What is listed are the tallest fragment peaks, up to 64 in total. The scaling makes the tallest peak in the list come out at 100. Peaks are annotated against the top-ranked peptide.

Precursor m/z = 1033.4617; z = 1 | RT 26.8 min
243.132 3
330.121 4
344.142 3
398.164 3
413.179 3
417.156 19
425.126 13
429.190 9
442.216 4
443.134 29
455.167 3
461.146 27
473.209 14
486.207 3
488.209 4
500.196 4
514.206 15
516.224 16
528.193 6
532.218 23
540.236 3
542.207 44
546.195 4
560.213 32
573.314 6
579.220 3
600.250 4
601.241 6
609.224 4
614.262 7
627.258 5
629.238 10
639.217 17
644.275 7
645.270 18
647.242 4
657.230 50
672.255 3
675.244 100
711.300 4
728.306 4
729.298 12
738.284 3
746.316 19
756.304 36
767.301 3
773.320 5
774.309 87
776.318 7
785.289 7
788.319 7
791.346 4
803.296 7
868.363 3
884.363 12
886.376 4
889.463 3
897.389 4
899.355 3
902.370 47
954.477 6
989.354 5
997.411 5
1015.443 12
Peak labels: [(573.31, "y5"), (461.15, "b4"), (560.21, "b5 +V"), (675.24, "b6 +D"), (774.31, "b7 +V"), (902.37, "b8 +Q"), (443.13, "b4-H2O"), (542.21, "b5-H2O"), (657.23, "b6-H2O"), (756.30, "b7-H2O"), (884.36, "b8-H2O"), (532.22, "a5"), (647.24, "a6"), (746.32, "a7"), (1015.44, "prec-H2O"), (330.12, "int(DVD)"), (417.16, "int(SDVD)"), (429.19, "int(DVDV)")]
Assignment: EESDVDVQL [confident, 99%]
Modified residues: none
Elemental formula: C42H68N10O20
Calculated monoisotopic mass: 1032.4611 Da
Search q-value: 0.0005
Taxon: Homo sapiens
Measured neutral mass: 1032.454 Da
Order not fixed by the main ion series: E1-D4

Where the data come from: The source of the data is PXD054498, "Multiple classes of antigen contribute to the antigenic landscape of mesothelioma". The sample was obtained from Homo sapiens. Sample details: material: pleural effusion cells; clinical group: epithelioid malignant pleural mesothelioma; extract: HLA class I peptides (W6/32 immunoprecipitation). Peptides analyzed as is, no protease digest. Instrument: Bruker Daltonics timsTOF series.